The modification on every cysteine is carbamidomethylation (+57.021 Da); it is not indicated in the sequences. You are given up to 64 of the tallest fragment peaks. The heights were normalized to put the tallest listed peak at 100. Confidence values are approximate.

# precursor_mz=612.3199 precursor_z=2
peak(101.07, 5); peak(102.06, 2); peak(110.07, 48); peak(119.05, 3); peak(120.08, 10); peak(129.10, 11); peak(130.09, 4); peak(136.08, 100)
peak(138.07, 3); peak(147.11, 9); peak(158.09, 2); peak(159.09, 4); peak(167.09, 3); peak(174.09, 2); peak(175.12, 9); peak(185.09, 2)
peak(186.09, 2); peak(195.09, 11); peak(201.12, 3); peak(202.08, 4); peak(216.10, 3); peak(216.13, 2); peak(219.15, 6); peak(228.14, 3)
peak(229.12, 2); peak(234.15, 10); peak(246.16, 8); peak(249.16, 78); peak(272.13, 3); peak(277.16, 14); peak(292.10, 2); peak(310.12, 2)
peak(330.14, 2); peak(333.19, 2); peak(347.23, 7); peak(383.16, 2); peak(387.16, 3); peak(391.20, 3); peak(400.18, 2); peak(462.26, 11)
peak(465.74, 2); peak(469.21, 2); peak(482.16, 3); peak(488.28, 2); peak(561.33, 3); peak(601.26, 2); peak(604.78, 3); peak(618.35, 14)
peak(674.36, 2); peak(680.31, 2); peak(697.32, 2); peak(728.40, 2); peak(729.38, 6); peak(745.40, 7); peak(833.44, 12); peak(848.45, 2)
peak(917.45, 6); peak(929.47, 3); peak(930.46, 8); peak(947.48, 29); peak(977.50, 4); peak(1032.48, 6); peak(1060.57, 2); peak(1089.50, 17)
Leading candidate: YINSQGVDLSK (confidence 99%)
Modified residues: none
Formula: C53H86N14O19
Monoisotopic mass: 1222.6194 Da
Intensity explained: 68%
Precursor neutral mass: 1222.625 Da
Order not fixed by the main ion series: S4-Q5
Interpreted peaks: 101.07 -> imm(Q), 129.10 -> y1-H2O, 130.09 -> y1-NH3, 136.08 -> imm(Y), 147.11 -> y1, 158.09 -> int QG-CO, 174.09 -> int NS-CO, 186.09 -> int QG, 201.12 -> int LS, 202.08 -> int NS, 216.10 -> int SQ, 216.13 -> y2-H2O, 228.14 -> int IN, 229.12 -> int DL, 234.15 -> y2, 249.16 -> a2, 272.13 -> int GVD, 277.16 -> b2, 330.14 -> int NSQ, 347.23 -> y3, 387.16 -> int NSQG, 391.20 -> b3, 400.18 -> int QGVD, 462.26 -> y4, 465.74 -> y9-NH3^2, 561.33 -> y5, 618.35 -> y6, 728.40 -> y7-H2O, 729.38 -> y7-NH3, 833.44 -> y8, 929.47 -> y9-H2O, 930.46 -> y9-NH3, 947.48 -> y9, 1060.57 -> y10

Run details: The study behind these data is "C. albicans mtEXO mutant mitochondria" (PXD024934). The sample originates from Candida albicans. Recorded for this sample: material: isolated mitochondria; extract: FASP trypsin digest. Enzyme used for proteolysis: trypsin. The fragmentation method was HCD, and the measurements were made on LTQ Orbitrap Elite.